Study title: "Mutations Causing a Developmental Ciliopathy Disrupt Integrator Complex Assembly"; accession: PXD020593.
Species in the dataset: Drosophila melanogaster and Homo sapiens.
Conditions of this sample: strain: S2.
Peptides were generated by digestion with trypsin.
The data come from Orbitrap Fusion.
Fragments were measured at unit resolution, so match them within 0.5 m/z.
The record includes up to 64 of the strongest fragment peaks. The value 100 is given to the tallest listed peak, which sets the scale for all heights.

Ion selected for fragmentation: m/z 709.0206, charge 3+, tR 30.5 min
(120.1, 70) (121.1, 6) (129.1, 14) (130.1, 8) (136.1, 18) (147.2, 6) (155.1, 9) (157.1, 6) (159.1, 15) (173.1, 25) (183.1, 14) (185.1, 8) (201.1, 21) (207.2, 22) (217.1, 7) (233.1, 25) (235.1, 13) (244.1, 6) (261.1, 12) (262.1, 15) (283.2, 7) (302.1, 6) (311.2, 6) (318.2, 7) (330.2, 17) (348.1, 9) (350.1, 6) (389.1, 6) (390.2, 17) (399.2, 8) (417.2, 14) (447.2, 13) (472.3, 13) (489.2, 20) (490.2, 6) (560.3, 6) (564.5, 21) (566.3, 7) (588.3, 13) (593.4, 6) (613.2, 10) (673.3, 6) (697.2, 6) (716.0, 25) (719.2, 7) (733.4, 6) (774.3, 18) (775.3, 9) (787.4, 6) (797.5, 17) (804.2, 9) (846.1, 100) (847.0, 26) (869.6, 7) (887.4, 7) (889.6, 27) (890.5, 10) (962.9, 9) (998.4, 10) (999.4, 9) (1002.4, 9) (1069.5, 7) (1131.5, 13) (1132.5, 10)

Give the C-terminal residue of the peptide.
The residue is lysine (K).

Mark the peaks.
{"y1 +K": 147.2, "y2 +D": 262.1, "y3 +K": 390.2, "y4 +V": 489.2, "y5 +V": 588.3, "y6 +W": 774.3, "y7 +I": 887.4, "y8 +D": 1002.4, "y9 +E": 1131.5, "y9^2+": 566.3, "y12^2+ +GEI": 716.0, "y13^2+ +Y": 797.5, "y14^2+ +P": 846.1, "y14^3+": 564.5, "y15^2+ +S": 889.6, "y15^3+": 593.4, "y16^2+ +F": 962.9, "y17^2+ +A": 998.4, "b2 +EA": 201.1, "b3 +F": 348.1, "y1-H2O": 129.1, "y2-H2O": 244.1, "y7-H2O": 869.6, "b2-H2O": 183.1, "b3-H2O": 330.2, "b4-H2O": 417.2, "a2": 173.1, "imm. F": 120.1, "imm. Y": 136.1, "imm. W": 159.1, "y4 M+1": 490.2, "y6 M+1": 775.3, "y9 M+1": 1132.5}

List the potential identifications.
1. EAFSPYGEIEDIWVVKDK 0.99

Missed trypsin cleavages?
1 missed, following K16.

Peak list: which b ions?
b2 and b3.

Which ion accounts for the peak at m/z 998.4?
The m/z 998.4 peak is y17^2+, meaning the last 17 residues (AFSPYGEIEDIWVVKDK), charge 2+.

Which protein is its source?
RE70333p (cg1316, Q9VZE4, Drosophila melanogaster), residues 45 to 62.